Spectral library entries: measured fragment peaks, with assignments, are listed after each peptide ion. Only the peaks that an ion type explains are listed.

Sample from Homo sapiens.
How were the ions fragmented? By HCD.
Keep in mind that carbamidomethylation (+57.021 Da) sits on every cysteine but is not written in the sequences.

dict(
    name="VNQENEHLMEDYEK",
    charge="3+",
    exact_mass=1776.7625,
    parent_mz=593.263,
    m_z=[927.409, 839.857, 831.341, 814.326, 774.323, 773.831, 718.801, 709.790, 683.281, 654.284, 554.242, 439.217, 258.145, 243.108, 214.119, 197.092, 147.113, 136.076, 130.086, 129.102, 110.071, 102.055],
    height=[37, 86, 42, 63, 81, 42, 32, 31, 31, 51, 28, 41, 26, 24, 49, 40, 76, 100, 38, 65, 25, 44],
    assignment=["y7", "y13²⁺", "y13-NH3²⁺", "y6", "y12-NH3²⁺", "y12-H2O²⁺", "y11²⁺", "y11-H2O²⁺", "y5", "y10²⁺", "y4", "y3", "y2-H2O", "NQ internal", "b2", "b2-NH3", "y1", "immonium Y", "y1-NH3", "y1-H2O", "immonium H", "immonium E"]
)
Confidence: near certain

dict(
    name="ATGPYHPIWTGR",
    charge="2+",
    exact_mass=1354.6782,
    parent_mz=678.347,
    m_z=[1183.604, 1029.535, 866.460, 729.404, 712.384, 669.343, 642.829, 632.351, 627.288, 609.279, 599.292, 592.305, 563.794, 519.272, 472.218, 455.202, 433.736, 398.180, 333.189, 212.103, 175.119, 155.082, 136.076, 110.072],
    height=[6, 2, 18, 100, 2, 14, 8, 5, 23, 6, 14, 23, 10, 8, 4, 5, 10, 4, 5, 4, 7, 6, 2, 9],
    assignment=["y10", "y8", "y7", "y6", "y6-NH3", "precursor-H2O²⁺", "y11²⁺", "y5", "b6", "b6-H2O", "a6", "y10²⁺", "y9²⁺", "y4", "b5-H2O", "GPYH internal", "y7²⁺", "PYH internal", "y3", "b3-H2O", "y1", "b2-H2O", "immonium Y", "immonium H"]
)
Confidence: near certain

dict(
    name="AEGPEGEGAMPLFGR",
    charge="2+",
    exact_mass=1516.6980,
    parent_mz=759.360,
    m_z=[1034.510, 977.487, 848.451, 791.431, 720.391, 589.350, 413.171, 379.210, 316.117, 284.125, 266.114, 232.142, 227.103, 211.145, 199.110, 183.150, 175.119, 155.082, 127.087],
    height=[65, 9, 100, 15, 22, 86, 5, 8, 4, 26, 4, 9, 10, 4, 4, 3, 5, 9, 6],
    assignment=["y10", "y9", "y8", "y7", "y6", "y5", "EGPE internal", "y3", "EGE internal", "EGP internal", "EGP-H2O internal", "y2", "PE internal", "PL internal", "PE-CO internal", "PL-CO internal", "y1", "GP internal", "GP-CO internal"]
)
Confidence: near certain

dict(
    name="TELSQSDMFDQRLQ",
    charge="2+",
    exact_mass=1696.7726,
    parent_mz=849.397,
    m_z=[1354.596, 1267.555, 1139.505, 1052.475, 937.443, 806.411, 790.344, 659.346, 544.319, 416.262, 413.202, 231.097, 203.102, 201.122, 120.081, 102.056, 101.071],
    height=[40, 12, 55, 14, 28, 29, 13, 15, 60, 12, 9, 100, 25, 28, 15, 10, 12],
    assignment=["y11", "y10", "y9", "y8", "y7", "y6", "y13-NH3²⁺", "y5", "y4", "y3", "b4-H2O", "b2", "a2", "LS internal", "immonium F", "immonium E", "immonium Q"]
)
Confidence: near certain